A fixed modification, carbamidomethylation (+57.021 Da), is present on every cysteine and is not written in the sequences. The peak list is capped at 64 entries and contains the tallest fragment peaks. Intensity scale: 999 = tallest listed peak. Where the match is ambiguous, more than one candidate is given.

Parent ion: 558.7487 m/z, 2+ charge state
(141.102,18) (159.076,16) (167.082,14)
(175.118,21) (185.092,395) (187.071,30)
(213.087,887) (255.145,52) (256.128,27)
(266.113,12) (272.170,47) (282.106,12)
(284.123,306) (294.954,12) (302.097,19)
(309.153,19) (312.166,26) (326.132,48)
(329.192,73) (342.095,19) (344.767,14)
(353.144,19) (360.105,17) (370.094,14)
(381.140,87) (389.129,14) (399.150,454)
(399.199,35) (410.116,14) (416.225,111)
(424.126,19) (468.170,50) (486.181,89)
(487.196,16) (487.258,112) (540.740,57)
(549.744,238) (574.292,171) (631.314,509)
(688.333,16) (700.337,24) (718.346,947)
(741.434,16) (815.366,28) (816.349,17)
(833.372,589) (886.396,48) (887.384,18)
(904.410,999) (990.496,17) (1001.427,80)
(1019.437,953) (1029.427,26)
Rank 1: PDADSGSASGPR
Estimated confidence: 0.99
Other contenders: none in contention
Chemical formula: C43H69N15O20
Calculated monoisotopic mass: 1115.4843 Da
Precursor mass error: -1.3 ppm
Taxon: Homo sapiens
Order not fixed by the main ion series: none
Peak labels:
mz,ion
904.410,y10
1019.437,y11
718.346,y8
213.087,b2
833.372,y9
631.314,y7
399.150,b4
185.092,a2
284.123,b3
549.744,prec-H2O(2+)
574.292,y6
487.258,y5
416.225,y4
486.181,b5
381.140,b4-H2O
1001.427,y11-H2O
329.192,y3
255.145,y2-NH3
468.170,b5-H2O
886.396,y10-H2O
272.170,y2
399.199,y4-NH3
187.071,internal-DA
815.366,y9-H2O
256.128,a3
312.166,y3-NH3
700.337,y8-H2O
175.118,y1
302.097,internal-DAD
887.384,y10-NH3
816.349,y9-NH3
159.076,internal-SA
389.129,internal-DADS
266.113,b3-H2O

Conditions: The sample was sourced from Homo sapiens. Precursor fragmentation: HCD.